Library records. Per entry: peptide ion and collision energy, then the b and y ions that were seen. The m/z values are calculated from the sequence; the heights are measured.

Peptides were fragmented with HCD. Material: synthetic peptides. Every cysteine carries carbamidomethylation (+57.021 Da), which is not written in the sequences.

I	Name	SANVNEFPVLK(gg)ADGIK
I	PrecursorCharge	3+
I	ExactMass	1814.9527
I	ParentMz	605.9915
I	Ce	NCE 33
x 147.113 rel 12 id y1
x 159.076 rel 34 id b2
x 260.197 rel 2 id y2
x 273.119 rel 24 id b3
x 317.218 rel 18 id y3
x 372.188 rel 8 id b4
x 373.214 rel 2 id y6++
x 429.756 rel 12 id y7++
x 432.245 rel 10 id y4
x 479.290 rel 3 id y8++
x 486.231 rel 3 id b5
x 503.282 rel 32 id y5
x 527.816 rel 62 id y9++
x 601.351 rel 23 id y10++
x 615.273 rel 13 id b6
x 665.872 rel 2 id y11++
x 722.893 rel 5 id y12++
x 745.420 rel 34 id y6
x 762.342 rel 9 id b7
x 772.428 rel 2 id y13++
x 829.449 rel 2 id y14++
x 858.504 rel 46 id y7
x 957.573 rel 15 id y8
x 1054.625 rel 100 id y9
x 1201.694 rel 14 id y10
x 1330.737 rel 4 id y11
x 1444.779 rel 5 id y12
$$$$

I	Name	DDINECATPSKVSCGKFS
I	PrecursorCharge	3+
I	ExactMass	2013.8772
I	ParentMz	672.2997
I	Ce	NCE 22
x 106.050 rel 5 id y1
x 231.061 rel 22 id b2
x 344.145 rel 19 id b3
x 458.188 rel 8 id b4
x 548.776 rel 46 id y10++
x 587.231 rel 11 id b5
x 598.265 rel 3 id y5
x 599.300 rel 22 id y11++
x 634.819 rel 16 id y12++
x 685.297 rel 11 id y6
x 714.834 rel 35 id y13++
x 779.355 rel 32 id y14++
x 784.366 rel 5 id y7
x 836.377 rel 100 id y15++
x 892.919 rel 19 id y16++
$$$$

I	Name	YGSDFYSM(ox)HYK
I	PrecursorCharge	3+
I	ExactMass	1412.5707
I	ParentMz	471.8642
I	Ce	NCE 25
x 147.113 rel 5 id y1
x 221.092 rel 13 id b2
x 308.124 rel 2 id b3
x 310.176 rel 9 id y2
x 341.155 rel 3 id y5++
x 422.687 rel 7 id y6++
x 423.151 rel 4 id b4
x 447.235 rel 5 id y3
x 496.221 rel 22 id y7++
x 553.734 rel 12 id y8++
x 570.219 rel 6 id b5
x 594.270 rel 12 id y4
x 597.250 rel 32 id y9++
x 625.761 rel 100 id y10++
x 681.302 rel 23 id y5
x 844.366 rel 14 id y6
x 991.434 rel 4 id y7
x 1104.409 rel 2 id b9
x 1106.461 rel 2 id y8
$$$$

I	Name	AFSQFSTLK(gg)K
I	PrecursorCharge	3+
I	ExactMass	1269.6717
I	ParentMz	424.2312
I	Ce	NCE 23
x 147.113 rel 12 id y1
x 219.113 rel 66 id b2
x 251.671 rel 4 id y3++
x 302.195 rel 7 id y4++
x 306.145 rel 6 id b3
x 345.711 rel 6 id y5++
x 389.251 rel 38 id y2
x 419.245 rel 13 id y6++
x 434.203 rel 13 id b4
x 483.274 rel 10 id y7++
x 502.335 rel 42 id y3
x 526.790 rel 100 id y8++
x 581.272 rel 13 id b5
x 600.325 rel 21 id y9++
x 603.382 rel 58 id y4
x 668.304 rel 1 id b6
x 690.414 rel 62 id y5
x 769.352 rel 2 id b7
x 837.483 rel 84 id y6
x 965.541 rel 1 id y7
$$$$

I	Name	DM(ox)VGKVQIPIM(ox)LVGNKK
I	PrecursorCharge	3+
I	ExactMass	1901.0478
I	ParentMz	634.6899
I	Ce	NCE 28
x 147.113 rel 7 id y1
x 263.070 rel 32 id b2
x 275.208 rel 3 id y2
x 329.716 rel 3 id y6++
x 362.138 rel 8 id b3
x 387.694 rel 17 id b7++
x 403.234 rel 9 id y7++
x 444.236 rel 9 id b8++
x 446.272 rel 15 id y4
x 459.776 rel 3 id y8++
x 492.763 rel 21 id b9++
x 508.302 rel 100 id y9++
x 545.341 rel 15 id y5
x 549.305 rel 5 id b10++
x 564.844 rel 7 id y10++
x 622.823 rel 8 id b11++
x 646.323 rel 4 id b6
x 658.425 rel 22 id y6
x 678.408 rel 6 id y12++
x 679.365 rel 2 id b12++
x 742.455 rel 7 id y13++
x 770.966 rel 24 id y14++
x 774.381 rel 30 id b7
x 805.460 rel 30 id y7
x 820.500 rel 24 id y15++
x 887.466 rel 46 id b8
x 918.544 rel 9 id y8
x 1015.597 rel 39 id y9
x 1097.602 rel 2 id b10
$$$$

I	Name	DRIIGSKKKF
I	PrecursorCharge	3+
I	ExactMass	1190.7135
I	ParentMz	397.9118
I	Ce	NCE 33
x 166.086 rel 48 id y1
x 272.135 rel 58 id b2
x 275.689 rel 4 id y4++
x 294.181 rel 21 id y2
x 319.205 rel 11 id y5++
x 347.716 rel 11 id y6++
x 385.219 rel 100 id b3
x 404.258 rel 7 id y7++
x 422.276 rel 21 id y3
x 449.777 rel 24 id b8++
x 460.800 rel 3 id y8++
x 498.303 rel 15 id b4
x 513.825 rel 27 id b9++
x 550.371 rel 9 id y4
x 555.325 rel 22 id b5
x 637.403 rel 6 id y5
x 642.357 rel 12 id b6
x 694.425 rel 20 id y6
x 770.452 rel 24 id b7
x 898.547 rel 9 id b8
$$$$

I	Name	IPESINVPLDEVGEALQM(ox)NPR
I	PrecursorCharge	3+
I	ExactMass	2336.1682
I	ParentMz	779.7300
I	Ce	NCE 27
x 175.119 rel 11 id y1
x 211.144 rel 7 id b2
x 272.172 rel 25 id y2
x 331.158 rel 7 id y5++
x 386.215 rel 19 id y3
x 387.700 rel 5 id y6++
x 423.219 rel 9 id y7++
x 427.219 rel 9 id b4
x 516.251 rel 7 id y9++
x 533.250 rel 23 id y4
x 540.303 rel 7 id b5
x 565.785 rel 7 id y10++
x 654.346 rel 19 id b6
x 661.309 rel 58 id y5
x 753.414 rel 100 id b7
x 774.393 rel 53 id y6
x 792.888 rel 4 id y14++
x 845.430 rel 33 id y7
x 963.551 rel 11 id b9
x 974.472 rel 16 id y8
x 1031.494 rel 74 id y9
x 1078.578 rel 19 id b10
x 1130.562 rel 9 id y10
x 1207.620 rel 49 id b11
x 1306.689 rel 14 id b12
$$$$

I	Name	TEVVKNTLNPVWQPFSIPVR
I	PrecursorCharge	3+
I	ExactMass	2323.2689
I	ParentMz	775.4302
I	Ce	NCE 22
x 231.098 rel 7 id b2
x 330.166 rel 5 id b3
x 371.240 rel 15 id y3
x 408.242 rel 24 id y7++
x 429.234 rel 4 id b4
x 472.272 rel 4 id y8++
x 484.324 rel 3 id y4
x 500.277 rel 14 id b9++
x 548.803 rel 23 id b10++
x 565.311 rel 14 id y9++
x 571.356 rel 4 id y5
x 598.338 rel 23 id b11++
x 663.372 rel 25 id y11++
x 671.372 rel 1 id b6
x 691.377 rel 19 id b12++
x 718.425 rel 3 id y6
x 720.393 rel 4 id y12++
x 755.407 rel 21 id b13++
x 772.420 rel 2 id b7
x 803.933 rel 2 id b14++
x 815.477 rel 100 id y7
x 885.504 rel 9 id b8
x 943.536 rel 24 id y8
x 948.528 rel 2 id y16++
x 977.525 rel 1 id b17++
x 998.062 rel 2 id y17++
x 999.547 rel 35 id b9
x 1047.597 rel 2 id y18++
x 1129.615 rel 41 id y9
x 1195.668 rel 26 id b11
x 1325.736 rel 4 id y11
x 1381.747 rel 4 id b12
x 1509.806 rel 7 id b13
$$$$

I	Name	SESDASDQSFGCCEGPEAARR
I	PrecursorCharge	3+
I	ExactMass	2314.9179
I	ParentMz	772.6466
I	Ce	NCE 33
x 175.119 rel 19 id y1
x 217.082 rel 68 id b2
x 237.151 rel 1 id y4++
x 304.114 rel 9 id b3
x 378.709 rel 9 id y7++
x 419.141 rel 6 id b4
x 443.230 rel 2 id y8++
x 473.294 rel 11 id y4
x 490.178 rel 3 id b5
x 523.246 rel 5 id y9++
x 603.261 rel 4 id y10++
x 631.772 rel 23 id y11++
x 699.390 rel 2 id y6
x 705.306 rel 26 id y12++
x 748.822 rel 40 id y13++
x 756.411 rel 16 id y7
x 812.851 rel 84 id y14++
x 870.365 rel 39 id y15++
x 913.881 rel 79 id y16++
x 949.399 rel 78 id y17++
x 1006.913 rel 32 id y18++
x 1050.429 rel 100 id y19++
x 1114.950 rel 2 id y20++
x 1262.536 rel 1 id y11
$$$$

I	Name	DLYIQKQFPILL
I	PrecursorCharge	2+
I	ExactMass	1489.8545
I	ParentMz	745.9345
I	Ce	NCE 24
x 132.102 rel 6 id y1
x 229.118 rel 24 id b2
x 245.186 rel 95 id y2
x 358.270 rel 2 id y3
x 392.182 rel 75 id b3
x 445.243 rel 3 id b7++
x 455.323 rel 82 id y4
x 493.805 rel 2 id y8++
x 505.266 rel 30 id b4
x 518.777 rel 23 id b8++
x 550.347 rel 9 id y9++
x 567.303 rel 100 id b9++
x 602.391 rel 12 id y5
x 623.845 rel 75 id b10++
x 631.879 rel 17 id y10++
x 633.324 rel 13 id b5
x 680.387 rel 44 id b11++
x 730.450 rel 2 id y6
x 761.419 rel 4 id b6
x 858.545 rel 28 id y7
x 889.478 rel 19 id b7
x 986.603 rel 42 id y8
x 1036.546 rel 93 id b8
x 1099.687 rel 30 id y9
x 1246.683 rel 59 id b10
x 1262.751 rel 5 id y10
x 1359.767 rel 2 id b11
$$$$

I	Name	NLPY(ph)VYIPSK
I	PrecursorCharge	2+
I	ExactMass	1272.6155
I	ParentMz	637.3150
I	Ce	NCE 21
x 228.134 rel 13 id b2
x 331.198 rel 4 id y3
x 523.752 rel 100 id y8++
x 580.294 rel 3 id y9++
x 943.432 rel 2 id b7
x 1046.496 rel 27 id y8
$$$$

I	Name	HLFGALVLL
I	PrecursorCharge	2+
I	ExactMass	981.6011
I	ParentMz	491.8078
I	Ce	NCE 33
x 132.102 rel 16 id y1
x 245.186 rel 34 id y2
x 251.150 rel 22 id b2
x 398.219 rel 4 id b3
x 455.240 rel 3 id b4
x 526.277 rel 37 id b5
x 639.361 rel 100 id b6
x 738.430 rel 67 id b7
x 851.514 rel 5 id b8
$$$$

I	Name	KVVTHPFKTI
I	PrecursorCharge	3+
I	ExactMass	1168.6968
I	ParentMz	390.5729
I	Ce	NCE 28
x 132.102 rel 24 id y1
x 228.171 rel 4 id b2
x 233.150 rel 22 id y2
x 283.176 rel 8 id b5++
x 303.186 rel 100 id y5++
x 327.239 rel 3 id b3
x 361.245 rel 20 id y3
x 371.716 rel 15 id y6++
x 422.240 rel 11 id y7++
x 428.287 rel 9 id b4
x 469.285 rel 7 id b8++
x 471.774 rel 26 id y8++
x 508.313 rel 19 id y4
x 519.808 rel 6 id b9++
x 521.308 rel 39 id y9++
x 565.346 rel 24 id b5
x 605.366 rel 61 id y5
x 742.425 rel 5 id y6
x 809.467 rel 19 id b7
x 843.472 rel 10 id y7
x 942.541 rel 1 id y8
$$$$

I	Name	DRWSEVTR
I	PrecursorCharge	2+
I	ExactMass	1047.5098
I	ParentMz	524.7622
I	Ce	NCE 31
x 175.119 rel 18 id y1
x 272.135 rel 7 id b2
x 276.167 rel 2 id y2
x 375.235 rel 11 id y3
x 467.249 rel 100 id y7++
x 504.278 rel 4 id y4
x 545.247 rel 1 id b4
x 591.310 rel 14 id y5
x 674.289 rel 15 id b5
x 773.358 rel 11 id b6
x 777.389 rel 24 id y6
x 874.405 rel 8 id b7
$$$$